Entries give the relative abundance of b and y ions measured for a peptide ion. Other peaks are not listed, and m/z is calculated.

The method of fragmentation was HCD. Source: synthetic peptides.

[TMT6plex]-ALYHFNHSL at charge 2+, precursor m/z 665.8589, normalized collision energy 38
1) 110.071[100%] "imm H"
2) 132.102[1%] "y1"
3) 219.134[4%] "y2"
4) 301.207[22%] "b1"
5) 356.193[22%] "y3"
6) 357.710[50%] "b4 2+"
7) 414.291[45%] "b2"
8) 431.245[16%] "b5 2+"
9) 470.236[6%] "y4"
10) 488.266[39%] "b6 2+"
11) 556.796[15%] "b7 2+"
12) 577.355[89%] "b3"
13) 600.312[11%] "b8 2+"
14) 617.304[3%] "y5"
15) 714.414[62%] "b4"
16) 754.363[2%] "y6"
17) 861.482[21%] "b5"
18) 917.426[1%] "y7"
19) 975.525[25%] "b6"

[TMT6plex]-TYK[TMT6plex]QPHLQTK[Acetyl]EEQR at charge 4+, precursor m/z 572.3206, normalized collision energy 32
1) 175.119[8%] "y1"
2) 303.178[31%] "y2"
3) 366.188[2%] "y5 2+"
4) 405.241[56%] "b6 3+"
5) 416.712[6%] "y6 2+"
6) 426.273[16%] "b3 2+"
7) 432.220[9%] "y3"
8) 442.936[25%] "b7 3+"
9) 480.741[5%] "y7 2+"
10) 485.622[45%] "b8 3+"
11) 490.302[54%] "b4 2+"
12) 519.305[8%] "b9 3+"
13) 537.283[11%] "y8 2+"
14) 538.829[6%] "b5 2+"
15) 561.263[12%] "y4"
16) 576.007[9%] "b10 3+"
17) 607.358[100%] "b6 2+"
18) 619.021[17%] "b11 3+"
19) 654.339[3%] "y10 2+"
20) 662.035[25%] "b12 3+"
21) 663.900[14%] "b7 2+"
22) 704.721[4%] "b13 3+"
23) 727.930[5%] "b8 2+"
24) 731.368[12%] "y5"
25) 778.453[4%] "b9 2+"
26) 832.416[35%] "y6"
27) 928.028[2%] "b11 2+"
28) 960.474[23%] "y7"
29) 1056.578[1%] "b13 2+"
30) 1073.559[9%] "y8"
31) 1210.617[1%] "y9"

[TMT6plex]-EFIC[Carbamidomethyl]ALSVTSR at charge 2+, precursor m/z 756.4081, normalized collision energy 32
1) 175.119[58%] "y1"
2) 262.151[12%] "y2"
3) 359.213[96%] "b1"
4) 363.199[12%] "y3"
5) 462.267[12%] "y4"
6) 506.281[74%] "b2"
7) 549.299[21%] "y5"
8) 619.365[51%] "b3"
9) 662.383[16%] "y6"
10) 733.420[24%] "y7"
11) 779.396[40%] "b4"
12) 850.433[75%] "b5"
13) 893.451[79%] "y8"
14) 963.517[44%] "b6"
15) 1006.535[48%] "y9"
16) 1050.549[43%] "b7"
17) 1149.618[11%] "b8"
18) 1153.603[100%] "y10"
19) 1250.665[14%] "b9"
20) 1337.697[20%] "b10"

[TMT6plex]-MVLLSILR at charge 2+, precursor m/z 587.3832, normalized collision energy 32
1) 175.119[100%] "y1"
2) 288.203[6%] "y2"
3) 361.211[39%] "b1"
4) 401.287[3%] "y3"
5) 460.279[28%] "b2"
6) 488.319[9%] "y4"
7) 573.363[32%] "b3"
8) 601.403[13%] "y5"
9) 686.447[32%] "b4"
10) 714.487[28%] "y6"
11) 773.479[64%] "b5"
12) 813.556[45%] "y7"
13) 886.563[41%] "b6"
14) 999.647[33%] "b7"